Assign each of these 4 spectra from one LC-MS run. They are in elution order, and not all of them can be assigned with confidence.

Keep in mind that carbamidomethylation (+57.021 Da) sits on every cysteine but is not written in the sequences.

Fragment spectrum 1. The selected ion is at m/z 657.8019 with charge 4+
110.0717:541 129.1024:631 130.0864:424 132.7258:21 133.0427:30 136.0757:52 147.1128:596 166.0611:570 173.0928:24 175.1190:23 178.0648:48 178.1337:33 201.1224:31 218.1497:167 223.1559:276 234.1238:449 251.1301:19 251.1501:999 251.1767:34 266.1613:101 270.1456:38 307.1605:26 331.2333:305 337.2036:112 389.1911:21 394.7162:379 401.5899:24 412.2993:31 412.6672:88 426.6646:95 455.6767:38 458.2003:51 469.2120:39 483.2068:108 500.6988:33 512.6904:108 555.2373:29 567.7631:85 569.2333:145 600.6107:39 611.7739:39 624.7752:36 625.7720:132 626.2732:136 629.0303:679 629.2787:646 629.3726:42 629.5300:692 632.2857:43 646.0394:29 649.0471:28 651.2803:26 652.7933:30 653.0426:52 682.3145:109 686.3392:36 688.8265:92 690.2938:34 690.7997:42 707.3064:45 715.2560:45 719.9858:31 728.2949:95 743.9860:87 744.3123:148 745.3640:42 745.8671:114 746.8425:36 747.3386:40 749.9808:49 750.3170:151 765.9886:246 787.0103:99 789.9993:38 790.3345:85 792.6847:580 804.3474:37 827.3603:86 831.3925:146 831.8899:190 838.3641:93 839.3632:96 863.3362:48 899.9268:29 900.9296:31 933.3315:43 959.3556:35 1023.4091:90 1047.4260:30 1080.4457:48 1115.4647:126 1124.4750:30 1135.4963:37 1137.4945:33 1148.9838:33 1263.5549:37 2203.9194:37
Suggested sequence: IHKECCHGDLLECADDRADLAK with an M+2 precursor
Confidence: 99%
Mods: only the fixed ones; Molecular formula: C106H172N34O38S3; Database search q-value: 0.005
Peak labels:
  147.1128 y1
  218.1497 y2
  331.2333 y3
  337.2036 y6++
  394.7162 y7++
  567.7631 y10++
  1263.5549 y11
  632.2857 y11++
  688.8265 y12++
  745.3640 y13++
  831.3925 y15++
  899.9268 y16++
  1124.4750 y19++
  749.9808 y19+++
  792.6847 y20+++
  838.3641 y21+++
  629.0303 y21++++
  251.1501 b2
  483.2068 b7++
  569.2333 b9++
  625.7720 b10++
  682.3145 b11++
  746.8425 b12++
  765.9886 b19+++
  827.3603 b21+++
  129.1024 y1-H2O
  130.0864 y1-NH3
  201.1224 y2-NH3
  1115.4647 y19-H2O++
  223.1559 a2
  652.7933 p-H2O++++
  653.0426 p-NH3++++
  266.1613 int HK
  458.2003 int ADDR
  555.2373 int HKEC
  110.0717 immonium H
  133.0427 immonium C(cam)
  626.2732 b10++ isotope
  629.2787 y21++++ isotope
  629.5300 y21++++ 2nd isotope
  745.8671 y13++ isotope
  747.3386 b12++ isotope
  750.3170 y19+++ isotope
  831.8899 y15++ isotope

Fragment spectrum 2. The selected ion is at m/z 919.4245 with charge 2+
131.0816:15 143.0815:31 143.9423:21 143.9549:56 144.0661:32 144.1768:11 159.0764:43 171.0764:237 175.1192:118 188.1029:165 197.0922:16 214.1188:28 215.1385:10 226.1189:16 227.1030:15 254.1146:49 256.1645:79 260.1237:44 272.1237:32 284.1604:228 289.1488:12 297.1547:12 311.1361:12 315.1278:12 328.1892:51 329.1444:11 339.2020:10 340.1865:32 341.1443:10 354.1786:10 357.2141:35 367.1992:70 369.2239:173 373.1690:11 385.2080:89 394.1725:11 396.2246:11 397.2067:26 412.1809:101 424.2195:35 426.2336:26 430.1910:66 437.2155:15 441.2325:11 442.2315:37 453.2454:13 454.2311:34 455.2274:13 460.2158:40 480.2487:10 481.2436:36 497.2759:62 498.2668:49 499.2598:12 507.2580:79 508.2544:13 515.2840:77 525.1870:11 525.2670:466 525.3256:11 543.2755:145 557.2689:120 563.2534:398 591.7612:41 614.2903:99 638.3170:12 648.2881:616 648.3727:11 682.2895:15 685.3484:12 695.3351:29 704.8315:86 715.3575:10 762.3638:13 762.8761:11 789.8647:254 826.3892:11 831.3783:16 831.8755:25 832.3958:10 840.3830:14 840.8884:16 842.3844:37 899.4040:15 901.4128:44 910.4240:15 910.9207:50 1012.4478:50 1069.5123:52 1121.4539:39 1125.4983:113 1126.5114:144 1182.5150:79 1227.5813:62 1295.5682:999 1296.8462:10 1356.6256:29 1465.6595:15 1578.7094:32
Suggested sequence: TGTP(+15.99)GLP(+15.99)GP(+15.99)P(+15.99)GPMGPP(+15.99)GDR
Confidence: 75%
Peak labels:
  175.1192 y1
  460.2158 y4
  557.2689 y5
  614.2903 y6
  842.3844 y8
  899.4040 y9
  1012.4478 y10
  1125.4983 y11
  563.2534 y11++
  1182.5150 y12
  591.7612 y12++
  1295.5682 y13
  648.2881 y13++
  704.8315 y14++
  1465.6595 y15
  1578.7094 y16
  789.8647 y16++
  840.3830 y17++
  159.0764 b2
  260.1237 b3
  373.1690 b4
  430.1910 b5
  543.2755 b6
  826.3892 b9
  831.3783 y17-H2O++
  831.8755 y17-NH3++
  412.1809 b5-H2O
  525.2670 b6-H2O
  638.3170 b7-H2O
  695.3351 b8-H2O
  131.0816 a2
  515.2840 a6
  910.4240 p-H2O++
  910.9207 p-NH3++
  143.0815 int P(+15.99)G-CO
  171.0764 int P(+15.99)G
  227.1030 int P(+15.99)P(+15.99)
  254.1146 int GTP(+15.99)-H2O
  272.1237 int GTP(+15.99)
  284.1604 int P(+15.99)GL
  329.1444 int GTP(+15.99)G
  341.1443 int GP(+15.99)P(+15.99)G
  385.2080 int TP(+15.99)GL
  397.2067 int P(+15.99)GLP(+15.99)
  454.2311 int P(+15.99)GLP(+15.99)G
  840.8884 y17++ isotope
  1126.5114 y11 isotope

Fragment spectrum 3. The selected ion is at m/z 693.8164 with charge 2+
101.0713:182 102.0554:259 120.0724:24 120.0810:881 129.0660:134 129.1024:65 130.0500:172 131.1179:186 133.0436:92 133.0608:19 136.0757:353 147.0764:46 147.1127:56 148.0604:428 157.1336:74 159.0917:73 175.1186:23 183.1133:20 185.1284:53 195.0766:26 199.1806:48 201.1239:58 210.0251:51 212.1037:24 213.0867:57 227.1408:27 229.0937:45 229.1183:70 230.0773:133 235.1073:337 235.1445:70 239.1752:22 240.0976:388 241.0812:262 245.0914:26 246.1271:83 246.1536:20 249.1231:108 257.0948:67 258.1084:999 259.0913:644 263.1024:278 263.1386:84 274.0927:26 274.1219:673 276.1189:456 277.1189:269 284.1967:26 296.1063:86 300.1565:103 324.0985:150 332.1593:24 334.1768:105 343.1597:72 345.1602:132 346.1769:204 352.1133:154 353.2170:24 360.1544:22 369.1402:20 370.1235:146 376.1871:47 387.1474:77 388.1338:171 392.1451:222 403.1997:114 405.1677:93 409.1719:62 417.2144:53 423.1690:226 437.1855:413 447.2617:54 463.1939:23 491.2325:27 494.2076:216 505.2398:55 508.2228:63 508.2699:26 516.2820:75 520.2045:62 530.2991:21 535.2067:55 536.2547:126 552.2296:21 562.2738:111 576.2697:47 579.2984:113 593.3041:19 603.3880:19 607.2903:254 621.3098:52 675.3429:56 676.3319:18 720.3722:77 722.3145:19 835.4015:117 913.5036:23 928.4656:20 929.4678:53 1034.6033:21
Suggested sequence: LCYVALDFEQE
Confidence: 99%
Mods: only the fixed ones; Molecular formula: C62H91N13O21S; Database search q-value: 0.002; Peptide ends: one end was not made by the enzyme
Peak labels:
  148.0604 y1
  276.1189 y2
  552.2296 y4
  274.1219 b2
  437.1855 b3
  536.2547 b4
  607.2903 b5
  720.3722 b6
  835.4015 b7
  130.0500 y1-H2O
  258.1084 y2-H2O
  259.0913 y2-NH3
  387.1474 y3-H2O
  388.1338 y3-NH3
  535.2067 y4-NH3
  246.1271 a2
  579.2984 a5
  157.1336 int AL-CO
  185.1284 int AL
  201.1239 int LD-CO
  229.1183 int LD
  235.1073 int DF-CO
  235.1445 int YV-CO
  249.1231 int FE-CO
  263.1024 int DF
  263.1386 int YV
  277.1189 int FE
  284.1967 int VAL
  296.1063 int CY-CO
  300.1565 int ALD
  324.0985 int CY
  334.1768 int YVA
  376.1871 int LDF
  392.1451 int DFE
  423.1690 int CYV
  447.2617 int YVAL
  494.2076 int CYVA
  520.2045 int DFEQ
  101.0713 immonium Q
  102.0554 immonium E
  120.0810 immonium F
  133.0436 immonium C(cam)
  136.0757 immonium Y

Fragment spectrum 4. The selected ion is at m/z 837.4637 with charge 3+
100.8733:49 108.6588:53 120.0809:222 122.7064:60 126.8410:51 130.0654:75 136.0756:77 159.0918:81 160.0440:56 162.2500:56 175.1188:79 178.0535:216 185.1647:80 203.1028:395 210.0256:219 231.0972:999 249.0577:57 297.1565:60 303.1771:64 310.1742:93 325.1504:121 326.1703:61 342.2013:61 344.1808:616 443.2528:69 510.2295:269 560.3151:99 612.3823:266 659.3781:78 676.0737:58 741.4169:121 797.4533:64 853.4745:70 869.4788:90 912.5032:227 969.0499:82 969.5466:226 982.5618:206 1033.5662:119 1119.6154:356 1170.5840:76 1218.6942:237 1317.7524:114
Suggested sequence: TELVELTEYLVVHLQEPLVAGR with an M+2 precursor
Confidence: 99%
Mods: none; Molecular formula: C114H186N28O35; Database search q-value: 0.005
Peak labels:
  175.1188 y1
  303.1771 y3
  612.3823 y6
  741.4169 y7
  869.4788 y8
  982.5618 y9
  1119.6154 y10
  560.3151 y10++
  1218.6942 y11
  1317.7524 y12
  659.3781 y12++
  797.4533 y14++
  912.5032 y16++
  969.0499 y17++
  1033.5662 y18++
  231.0972 b2
  344.1808 b3
  443.2528 b4
  853.4745 y15-NH3++
  326.1703 b3-H2O
  203.1028 a2
  342.2013 int ELV
  136.0756 immonium Y
  969.5466 y17++ isotope

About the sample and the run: In terms of species, the sample is from Felis catus. The sample: strain: domestic short hair; material: kidney; health: AA amyloidosis with renal failure; setting: animal shelter. The proteins were cleaved with trypsin. Mass spectrometer: Q Exactive. Fragmentation method: HCD.